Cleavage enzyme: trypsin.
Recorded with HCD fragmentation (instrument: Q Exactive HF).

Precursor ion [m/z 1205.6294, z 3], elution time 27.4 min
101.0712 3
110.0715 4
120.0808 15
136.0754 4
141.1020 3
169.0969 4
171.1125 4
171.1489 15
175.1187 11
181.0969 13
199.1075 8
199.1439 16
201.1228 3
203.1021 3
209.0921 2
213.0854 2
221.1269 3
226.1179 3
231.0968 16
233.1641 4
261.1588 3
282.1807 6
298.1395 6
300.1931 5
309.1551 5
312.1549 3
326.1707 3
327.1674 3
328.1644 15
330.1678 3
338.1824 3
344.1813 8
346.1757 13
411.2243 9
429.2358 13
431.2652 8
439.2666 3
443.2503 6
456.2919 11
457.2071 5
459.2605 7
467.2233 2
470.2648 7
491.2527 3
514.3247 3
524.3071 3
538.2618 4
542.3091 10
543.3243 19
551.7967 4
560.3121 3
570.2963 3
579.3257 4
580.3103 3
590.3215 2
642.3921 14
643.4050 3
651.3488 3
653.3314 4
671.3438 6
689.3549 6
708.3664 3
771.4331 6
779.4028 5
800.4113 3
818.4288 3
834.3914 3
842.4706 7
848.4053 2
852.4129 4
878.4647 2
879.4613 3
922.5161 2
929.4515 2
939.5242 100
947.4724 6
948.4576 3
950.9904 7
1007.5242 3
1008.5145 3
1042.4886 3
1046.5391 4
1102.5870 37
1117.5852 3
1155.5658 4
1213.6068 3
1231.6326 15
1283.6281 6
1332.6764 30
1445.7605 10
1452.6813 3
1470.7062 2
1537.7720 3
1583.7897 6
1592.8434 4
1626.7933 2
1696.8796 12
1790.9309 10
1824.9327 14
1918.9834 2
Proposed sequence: VVTEIFEEVAESHLIQPTFITEYPAEVSPLAR
Posterior probability: 0.90
Molecular formula: C166H256N38O52
Monoisotopic mass: 3613.8556 Da
Precursor mass error: +3.0 ppm
Bond coverage: 22 of 31
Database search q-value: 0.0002
Peak labels: immonium Q at 101.0712, immonium H at 110.0715, immonium F at 120.0808, immonium Y at 136.0754, int PA-CO at 141.1020, int PA at 169.0969, int VA at 171.1125, a2 at 171.1489, y1 at 175.1187, int PT-H2O at 181.0969, int PT at 199.1075, b2 at 199.1439, int VT at 201.1228, int TE-CO at 203.1021, int TE-H2O at 213.0854, int QP at 226.1179, int TE at 231.0968, int IF-CO at 233.1641, int IF at 261.1588, b3-H2O at 282.1807, int PAE at 298.1395, b3 at 300.1931, int QPT-H2O at 309.1551, int VTE-H2O at 312.1549, int TEI-H2O at 326.1707, int QPT at 327.1674, int PTF-H2O at 328.1644, int VTE at 330.1678, int SHL at 338.1824, int TEI at 344.1813, int PTF at 346.1757, b4-H2O at 411.2243, b4 at 429.2358, y4-NH3 at 439.2666, int VTEI at 443.2503, y4 at 456.2919, int PTFI at 459.2605, int ESHL at 467.2233, y9++ at 470.2648, int TEIF at 491.2527, b5-H2O at 524.3071, y5 at 543.3243, y10++ at 551.7967, y6 at 642.3921, y7 at 771.4331, b7-H2O at 800.4113, b7 at 818.4288, y8 at 842.4706, b8-H2O at 929.4515, y9 at 939.5242, b8 at 947.4724, y17-H2O++ at 950.9904, b9 at 1046.5391, y10 at 1102.5870, b10 at 1117.5852, y11 at 1231.6326, y12 at 1332.6764, y13 at 1445.7605, b13 at 1470.7062, b14 at 1583.7897, b15 at 1696.8796, y16 at 1790.9309, b16 at 1824.9327, y17 at 1918.9834